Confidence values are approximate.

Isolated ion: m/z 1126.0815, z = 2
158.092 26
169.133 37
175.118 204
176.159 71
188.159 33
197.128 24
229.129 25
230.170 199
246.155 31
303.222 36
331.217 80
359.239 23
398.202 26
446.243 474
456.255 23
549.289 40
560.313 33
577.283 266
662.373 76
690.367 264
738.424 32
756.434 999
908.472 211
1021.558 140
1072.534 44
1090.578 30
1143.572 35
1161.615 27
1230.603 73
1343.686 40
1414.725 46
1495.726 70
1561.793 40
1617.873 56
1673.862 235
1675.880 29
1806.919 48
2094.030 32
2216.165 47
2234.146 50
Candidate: [+229.1629]-TDMLFALSAGSGDPVSNLAR
Reliability: high
Modified residues: a TMT 6/10/11-plex tag on the N-terminus
Calculated monoisotopic mass: 2250.1517 Da
Precursor mass error: -1.5 ppm
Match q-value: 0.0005
Protein match: VWFA domain-containing protein (NEMVEDRAFT_v1g207953, A7S7E3)
Position in protein: 5727-5746
Organism: Nematostella vectensis
Residues the ladder does not order: G10-D13, P14-V15, S16-N17
Fragment annotation: 158.09 = y1-NH3 | 169.13 = internal PV-CO | 175.12 = y1 | 197.13 = internal PV | 229.13 = y2-NH3 | 230.17 = whole tag | 246.16 = y2 | 303.22 = a1 | 331.22 = b1 | 359.24 = y3 | 398.20 = internal PVSN | 446.24 = b2 | 456.26 = y4-NH3 | 549.29 = a3 | 560.31 = y5 | 577.28 = b3 | 662.37 = a4 | 690.37 = b4 | 738.42 = y7-H2O | 756.43 = y7 | 908.47 = b6 | 1021.56 = b7 | 1072.53 = y11 | 1090.58 = b8-H2O | 1143.57 = y12 | 1161.62 = b9-H2O | 1230.60 = y13 | 1343.69 = y14 | 1414.73 = y15 | 1495.73 = b13 | 1561.79 = y16

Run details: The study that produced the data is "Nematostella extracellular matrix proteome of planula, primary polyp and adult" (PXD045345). Taxonomy: Nematostella vectensis. Proteolysis: trypsin. Instrument for these spectra: Q Exactive.